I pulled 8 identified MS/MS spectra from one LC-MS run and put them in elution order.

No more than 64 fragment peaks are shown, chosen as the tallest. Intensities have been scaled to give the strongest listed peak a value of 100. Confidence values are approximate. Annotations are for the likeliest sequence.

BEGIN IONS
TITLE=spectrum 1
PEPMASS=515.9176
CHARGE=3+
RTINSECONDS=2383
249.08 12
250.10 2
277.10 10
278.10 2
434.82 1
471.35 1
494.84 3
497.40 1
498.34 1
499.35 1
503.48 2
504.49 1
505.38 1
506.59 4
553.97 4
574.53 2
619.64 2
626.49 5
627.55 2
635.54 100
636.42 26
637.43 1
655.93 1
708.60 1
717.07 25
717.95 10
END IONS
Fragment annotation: 635.54 [y11^2], 717.07 [y12^2], 249.08 [a2], 277.10 [b2], 626.49 [y11-H2O^2], 553.97 [y10^2]
Peptide call: IYYTHSM(ox)YPGGLK, 99%
Precursor error: -1.5 ppm; Source protein: Large ribosomal subunit protein uL13 (rplM, X5KEP7); Taxon: Streptococcus agalactiae

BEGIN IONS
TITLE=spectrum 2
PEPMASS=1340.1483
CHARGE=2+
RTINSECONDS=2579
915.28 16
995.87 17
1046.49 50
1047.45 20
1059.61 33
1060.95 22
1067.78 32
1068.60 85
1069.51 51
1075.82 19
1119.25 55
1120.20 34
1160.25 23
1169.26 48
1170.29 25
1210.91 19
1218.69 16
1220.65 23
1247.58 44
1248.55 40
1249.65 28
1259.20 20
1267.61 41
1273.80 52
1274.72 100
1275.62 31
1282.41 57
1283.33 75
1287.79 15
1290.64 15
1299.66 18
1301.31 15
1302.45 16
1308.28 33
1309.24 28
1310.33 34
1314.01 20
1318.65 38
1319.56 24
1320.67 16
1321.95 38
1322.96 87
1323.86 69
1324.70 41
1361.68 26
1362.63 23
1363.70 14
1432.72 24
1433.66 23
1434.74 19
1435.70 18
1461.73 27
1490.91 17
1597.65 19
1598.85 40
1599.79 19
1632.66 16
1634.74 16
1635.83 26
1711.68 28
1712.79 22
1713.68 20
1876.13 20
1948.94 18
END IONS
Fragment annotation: 1046.49 [y9], 1169.26 [y21^2], 1247.58 [y11], 1248.55 [y11+i], 1318.65 [b12], 1711.68 [y15], 1361.68 [y12], 1432.72 [b13], 1319.56 [b12+i], 1362.63 [y12+i], 1160.25 [y21-H2O^2 or y10], 1433.66 [b13+i], 1712.79 [y15+i], 1047.45 [y9+i], 1597.65 [y14], 1218.69 [y22^2]
Peptide call: DQVTTPQVVNHVNSNNQAQQMAQK, 90%
Precursor error: -0.4 ppm

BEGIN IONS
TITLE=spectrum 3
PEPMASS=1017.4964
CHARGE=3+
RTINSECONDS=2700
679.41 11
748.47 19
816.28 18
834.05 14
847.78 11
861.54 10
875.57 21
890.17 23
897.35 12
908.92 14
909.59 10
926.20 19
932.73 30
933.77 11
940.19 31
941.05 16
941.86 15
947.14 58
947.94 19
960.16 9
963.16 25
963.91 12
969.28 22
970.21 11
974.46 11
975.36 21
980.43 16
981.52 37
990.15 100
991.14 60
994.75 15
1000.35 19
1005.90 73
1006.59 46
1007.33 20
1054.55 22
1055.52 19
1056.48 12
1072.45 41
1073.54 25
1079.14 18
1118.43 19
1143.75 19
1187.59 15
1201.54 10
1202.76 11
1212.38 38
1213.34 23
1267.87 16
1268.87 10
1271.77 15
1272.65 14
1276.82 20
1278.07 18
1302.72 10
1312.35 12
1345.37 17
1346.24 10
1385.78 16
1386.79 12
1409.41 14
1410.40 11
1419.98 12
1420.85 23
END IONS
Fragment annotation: 990.15 [b19^2], 947.14 [y26^3], 1072.45 [y9], 1212.38 [y22^2], 940.19 [b26^3], 932.73 [b18^2], 1073.54 [y9+i], 890.17 [y16^2], 875.57 [b17^2], 1276.82 [y23^2], 1143.75 [y21^2], 1079.14 [y20^2], 816.28 [y7], 1345.37 [b25^2], 1385.78 [b13], 1187.59 [y10], 1409.41 [b26^2], 1386.79 [b13+i], 1312.35 [y24^2], 1419.98 [y26^2], 679.41 [y6], 1201.54 [b11]
Peptide call: IVNTAEHELGHALGLGHNDQQHSVMQSK, 99%
Precursor error: -3.7 ppm

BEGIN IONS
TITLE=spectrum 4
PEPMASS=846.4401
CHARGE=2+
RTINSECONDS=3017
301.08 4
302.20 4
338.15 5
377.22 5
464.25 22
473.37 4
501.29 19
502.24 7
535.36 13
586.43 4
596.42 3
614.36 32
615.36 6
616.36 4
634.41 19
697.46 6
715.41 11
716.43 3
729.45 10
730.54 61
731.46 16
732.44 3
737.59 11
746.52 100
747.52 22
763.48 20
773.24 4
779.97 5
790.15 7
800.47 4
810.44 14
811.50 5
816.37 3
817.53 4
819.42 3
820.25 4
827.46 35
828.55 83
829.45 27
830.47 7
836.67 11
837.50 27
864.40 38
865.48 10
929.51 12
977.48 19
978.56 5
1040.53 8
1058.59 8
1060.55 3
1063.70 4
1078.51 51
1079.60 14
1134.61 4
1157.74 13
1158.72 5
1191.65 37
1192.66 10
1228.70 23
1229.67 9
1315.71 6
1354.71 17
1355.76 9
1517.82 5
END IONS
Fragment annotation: 746.52 [y13^2], 828.55 [b7], 1078.51 [y10], 864.40 [y8], 1191.65 [y11], 614.36 [b5], 837.50 [p-H2O^2], 829.45 [b7+i], 1228.70 [b11], 464.25 [y4], 763.48 [y7], 977.48 [y9], 501.29 [b4], 634.41 [y6], 1354.71 [y12], 810.44 [b7-H2O], 1079.60 [y10+i], 1157.74 [b10], 535.36 [y5], 929.51 [b8], 737.59 [y13-H2O^2], 715.41 [b6], 1192.66 [y11+i], 865.48 [y8+i], 1229.67 [b11+i], 1355.76 [y12+i], 1058.59 [b9], 1040.53 [b9-H2O], 790.15 [y14^2], 502.24 [b4+i], 615.36 [b5+i], 1315.71 [b12], 697.46 [b6-H2O], 1517.82 [b14], 338.15 [b3], 1158.72 [b10+i], 978.56 [y9+i], 377.22 [y3], 473.37 [a4], 586.43 [a5], 800.47 [a7], 1060.55 [y10-H2O], 716.43 [b6+i]
Peptide call: LSHYITLTEVASSDR, 99%
Precursor error: +7.7 ppm

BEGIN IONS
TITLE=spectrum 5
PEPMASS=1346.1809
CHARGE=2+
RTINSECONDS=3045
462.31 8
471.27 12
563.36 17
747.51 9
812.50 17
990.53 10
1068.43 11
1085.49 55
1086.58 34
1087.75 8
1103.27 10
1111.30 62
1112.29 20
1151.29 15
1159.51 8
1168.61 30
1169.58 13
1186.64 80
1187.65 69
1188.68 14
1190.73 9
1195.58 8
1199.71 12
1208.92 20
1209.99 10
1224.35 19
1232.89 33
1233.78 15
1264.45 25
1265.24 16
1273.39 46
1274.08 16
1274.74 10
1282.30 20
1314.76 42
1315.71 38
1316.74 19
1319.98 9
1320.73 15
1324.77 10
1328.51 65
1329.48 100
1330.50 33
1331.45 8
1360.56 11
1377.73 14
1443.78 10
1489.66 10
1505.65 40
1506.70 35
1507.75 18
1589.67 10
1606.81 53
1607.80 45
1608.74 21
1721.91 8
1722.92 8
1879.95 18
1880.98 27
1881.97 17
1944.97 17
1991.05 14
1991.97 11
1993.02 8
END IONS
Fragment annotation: 1186.64 [y11], 1187.65 [y11+i], 1111.30 [y20^2], 1085.49 [b10], 1606.81 [y14], 1273.39 [b23^2], 1607.80 [y14+i], 1314.76 [y12], 1505.65 [b13], 1315.71 [y12+i], 1506.70 [b13+i], 1086.58 [b10+i], 1232.89 [y22^2], 1168.61 [y11-H2O or y21^2], 1879.95 [y17], 812.50 [b7], 1944.97 [b17], 563.36 [y5], 1377.73 [b12], 471.27 [b4], 1360.56 [b12-NH3], 1068.43 [b10-NH3], 1443.78 [y13], 990.53 [y9], 747.51 [y7], 1159.51 [y21-H2O^2 or b21^2], 462.31 [y4], 1722.92 [y15+i], 1721.91 [y15]
Peptide call: NIKDNVQGTDYEKPVNEAITSVEK, 99%
Precursor error: +2.7 ppm

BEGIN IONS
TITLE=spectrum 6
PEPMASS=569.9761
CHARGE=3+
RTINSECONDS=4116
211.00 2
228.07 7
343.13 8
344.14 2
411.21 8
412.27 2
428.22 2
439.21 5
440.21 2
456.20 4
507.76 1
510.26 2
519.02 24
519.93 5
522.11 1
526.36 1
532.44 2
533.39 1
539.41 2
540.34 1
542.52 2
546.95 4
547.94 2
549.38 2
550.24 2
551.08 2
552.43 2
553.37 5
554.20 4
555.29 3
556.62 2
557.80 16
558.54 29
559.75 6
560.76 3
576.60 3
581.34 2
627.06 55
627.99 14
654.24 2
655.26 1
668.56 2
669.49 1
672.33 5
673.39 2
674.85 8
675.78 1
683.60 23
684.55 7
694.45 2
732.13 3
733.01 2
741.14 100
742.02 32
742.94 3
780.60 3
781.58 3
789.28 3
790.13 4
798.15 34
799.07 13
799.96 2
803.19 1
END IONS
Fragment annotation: 741.14 [y13^2], 627.06 [y11^2], 798.15 [y14^2], 519.02 [y9^2], 683.60 [y12^2], 674.85 [y12-NH3^2 or y12-H2O^2], 343.13 [b3], 228.07 [b2], 439.21 [b4-NH3], 672.33 [b6], 456.20 [b4], 510.26 [y4], 440.21 [b4-NH3+i], 673.39 [b6+i]
Peptide call: INDLTDPNMLAHLLK, 99%
Precursor error: +2.3 ppm

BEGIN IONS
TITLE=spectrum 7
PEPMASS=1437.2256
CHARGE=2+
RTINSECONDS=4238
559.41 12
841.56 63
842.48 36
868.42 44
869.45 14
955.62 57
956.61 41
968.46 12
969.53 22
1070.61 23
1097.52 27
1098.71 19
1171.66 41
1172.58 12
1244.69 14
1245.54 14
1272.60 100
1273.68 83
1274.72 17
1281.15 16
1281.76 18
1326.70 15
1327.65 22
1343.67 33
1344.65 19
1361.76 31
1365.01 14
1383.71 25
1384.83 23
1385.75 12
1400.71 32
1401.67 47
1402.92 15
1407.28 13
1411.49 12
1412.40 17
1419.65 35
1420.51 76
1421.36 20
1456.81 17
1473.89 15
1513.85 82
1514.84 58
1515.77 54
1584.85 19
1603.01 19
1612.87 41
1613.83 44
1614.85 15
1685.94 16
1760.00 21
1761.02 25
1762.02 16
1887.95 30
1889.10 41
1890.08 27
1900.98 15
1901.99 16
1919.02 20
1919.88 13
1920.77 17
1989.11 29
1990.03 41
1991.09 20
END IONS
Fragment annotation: 1272.60 [y12], 1273.68 [y12+i], 1513.85 [y14], 841.56 [y8], 1514.84 [y14+i], 955.62 [y9], 1613.83 [y15+i], 868.42 [b8-NH3], 956.61 [y9+i], 1889.10 [y18+i], 1171.66 [y11], 1990.03 [y19+i], 1612.87 [y15], 842.48 [y8+i], 1343.67 [b13-NH3], 1400.71 [y13], 1887.95 [y18], 1989.11 [y19], 1097.52 [b11-NH3], 1761.02 [y16+i], 1383.71 [y13-NH3], 1384.83 [y13-NH3+i], 1070.61 [y10], 969.53 [b9-NH3], 1760.00 [y16], 1919.02 [b18], 1098.71 [b11-NH3+i], 1344.65 [b13-NH3+i], 1584.85 [b15-NH3], 1456.81 [b14-NH3], 1685.94 [b16-NH3], 1281.15 [y24^2], 1473.89 [b14], 1900.98 [b18-H2O], 1244.69 [b12-NH3], 1245.54 [b12-NH3+i], 869.45 [b8-NH3+i], 1919.88 [b18+i], 1172.58 [y11+i], 559.41 [y5], 968.46 [b9-H2O]
Peptide call: QAISNWNATGAFVLQTTDNPNADIIAK, 99%
Precursor error: +0.4 ppm

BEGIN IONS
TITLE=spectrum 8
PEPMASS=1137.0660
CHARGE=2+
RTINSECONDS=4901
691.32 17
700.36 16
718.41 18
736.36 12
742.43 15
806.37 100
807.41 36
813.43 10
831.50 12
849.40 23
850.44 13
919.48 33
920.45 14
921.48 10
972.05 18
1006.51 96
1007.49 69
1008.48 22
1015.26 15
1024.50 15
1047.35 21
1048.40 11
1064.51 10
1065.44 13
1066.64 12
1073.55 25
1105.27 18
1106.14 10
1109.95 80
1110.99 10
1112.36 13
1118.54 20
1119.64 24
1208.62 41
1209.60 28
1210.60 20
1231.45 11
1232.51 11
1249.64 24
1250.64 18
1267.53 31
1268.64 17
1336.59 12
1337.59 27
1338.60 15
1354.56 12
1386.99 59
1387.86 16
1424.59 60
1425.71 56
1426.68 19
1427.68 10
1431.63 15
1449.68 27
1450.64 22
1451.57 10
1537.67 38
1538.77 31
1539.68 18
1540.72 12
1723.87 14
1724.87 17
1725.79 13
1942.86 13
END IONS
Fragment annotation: 806.37 [y7], 1006.51 [y9], 1007.49 [y9+i], 1424.59 [y13], 1425.71 [y13+i], 1208.62 [y11], 1537.67 [y14], 807.41 [y7+i], 919.48 [y8], 1267.53 [b12], 1538.77 [y14+i], 1209.60 [y11+i], 1337.59 [y12], 1449.68 [b14-H2O], 1249.64 [b12-H2O], 849.40 [b8], 1450.64 [b14-H2O+i], 1118.54 [b11-H2O], 1250.64 [b12-H2O+i], 1724.87 [y16+i], 1268.64 [b12+i], 691.32 [y6], 1338.60 [y12+i], 920.45 [y8+i], 1723.87 [y16], 1942.86 [b18], 850.44 [b8+i], 1065.44 [b10], 736.36 [b7], 1336.59 [b13-H2O], 1354.56 [b13]
Peptide call: YGDTLSVISEAMSIDM(ox)NVLAK, 90%
Precursor error: +9.1 ppm

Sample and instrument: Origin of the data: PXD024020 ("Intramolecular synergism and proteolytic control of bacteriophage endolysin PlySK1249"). The study covers Streptococcus agalactiae FSL S3-026 and Streptococcus dysgalactiae subsp. equisimilis SK1249. Enzyme used for proteolysis: trypsin. Fragment masses are of low resolution, good to about 0.5 m/z.